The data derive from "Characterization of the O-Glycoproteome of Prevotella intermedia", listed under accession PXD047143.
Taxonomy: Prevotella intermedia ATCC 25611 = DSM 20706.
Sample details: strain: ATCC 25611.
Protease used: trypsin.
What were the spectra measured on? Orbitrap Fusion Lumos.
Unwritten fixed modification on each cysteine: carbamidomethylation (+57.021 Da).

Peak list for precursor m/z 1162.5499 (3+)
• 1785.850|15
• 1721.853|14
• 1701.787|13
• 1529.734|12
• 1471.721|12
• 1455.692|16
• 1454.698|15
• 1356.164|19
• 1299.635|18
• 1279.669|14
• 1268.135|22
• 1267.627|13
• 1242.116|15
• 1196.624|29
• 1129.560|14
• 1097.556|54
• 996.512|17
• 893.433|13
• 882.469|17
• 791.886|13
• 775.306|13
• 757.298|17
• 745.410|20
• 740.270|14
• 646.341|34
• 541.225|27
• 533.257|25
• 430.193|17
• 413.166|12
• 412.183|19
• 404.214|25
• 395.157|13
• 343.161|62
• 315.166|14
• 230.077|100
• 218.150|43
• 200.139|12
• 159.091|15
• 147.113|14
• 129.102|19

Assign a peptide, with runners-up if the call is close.
DNLSESELN(deam)QVKDQVWQQM(ox)VTNHVLEADAK (confidence 0.85); DNLSESELNQ(deam)VKDQVWQQM(ox)VTNHVLEADAK (confidence 0.05)
The fragments leave the site open.

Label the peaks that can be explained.
230.077: b2, 343.161: b3, 1097.556: y10, 218.150: y2, 646.341: y6, 1196.624: y11, 541.225: b5-18, 404.214: y4, 533.257: y5, 1268.135: y22-64^2+ iso1, 745.410: y7, 412.183: b4-18, 129.102: y1-18, 1356.164: y23^2+, 1299.635: y22^2+, 430.193: b4, 882.469: y8, 757.298: b7-18, 996.512: y9, 1455.692: y25-17^2+, 1242.116: y21^2+, 1785.850: y15, 159.091: imm(W), 1454.698: y13-17, 1279.669: y12-64, 1721.853: y15-64, 315.166: a3, 147.113: y1, 893.433: y15^2+, 791.886: y14-17^2+, 775.306: b7, 1267.627: y22-64^2+, 200.139: y2-18, 1471.721: y13, 413.166: b4-17